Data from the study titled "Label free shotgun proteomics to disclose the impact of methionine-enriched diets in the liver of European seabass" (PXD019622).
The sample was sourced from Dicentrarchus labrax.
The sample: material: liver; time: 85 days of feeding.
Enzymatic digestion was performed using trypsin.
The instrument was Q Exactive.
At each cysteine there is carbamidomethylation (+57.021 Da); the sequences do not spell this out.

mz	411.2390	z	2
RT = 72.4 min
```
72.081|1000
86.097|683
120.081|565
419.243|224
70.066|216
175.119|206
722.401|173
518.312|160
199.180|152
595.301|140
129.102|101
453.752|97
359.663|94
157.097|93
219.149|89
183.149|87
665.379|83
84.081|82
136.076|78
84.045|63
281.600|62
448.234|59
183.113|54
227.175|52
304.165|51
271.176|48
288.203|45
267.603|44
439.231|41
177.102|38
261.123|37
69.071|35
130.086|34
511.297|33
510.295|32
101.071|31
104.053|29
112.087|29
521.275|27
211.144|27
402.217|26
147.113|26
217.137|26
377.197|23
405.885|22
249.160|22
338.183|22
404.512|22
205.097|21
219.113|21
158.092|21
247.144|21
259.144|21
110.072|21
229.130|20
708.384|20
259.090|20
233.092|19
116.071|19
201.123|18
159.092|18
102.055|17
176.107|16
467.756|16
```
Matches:
  ILFAMAR (prob. 0.50)
  IIFAMAR (prob. 0.50)
Ion assignments (first sequence):
```
72.081|1000 ?
86.097|683 Imm-L/I
120.081|565 Imm-F
419.243|224 ?
70.066|216 ?
175.119|206 y1
722.401|173 ?
518.312|160 ?
199.180|152 a2
595.301|140 y5
129.102|101 ?
453.752|97 ?
359.663|94 ?
157.097|93 ?
219.149|89 ?
183.149|87 ?
665.379|83 ?
84.081|82 ?
136.076|78 ?
84.045|63 ?
281.600|62 ?
448.234|59 y4
183.113|54 ?
227.175|52 b2
304.165|51 ?
271.176|48 ?
288.203|45 ?
267.603|44 ?
439.231|41 ?
177.102|38 ?
261.123|37 ?
69.071|35 ?
130.086|34 ?
511.297|33 ?
510.295|32 ?
101.071|31 ?
104.053|29 Imm-M
112.087|29 Imm-R-NH3
521.275|27 ?
211.144|27 ?
402.217|26 ?
147.113|26 ?
217.137|26 ?
377.197|23 y3
405.885|22 ?
249.160|22 ?
338.183|22 ?
404.512|22 ?
205.097|21 ?
219.113|21 ?
158.092|21 y1-NH3
247.144|21 ?
259.144|21 ?
110.072|21 ?
229.130|20 y2-NH3
708.384|20 y6
259.090|20 ?
233.092|19 ?
116.071|19 ?
201.123|18 ?
159.092|18 ?
102.055|17 ?
176.107|16 ?
467.756|16 ?
```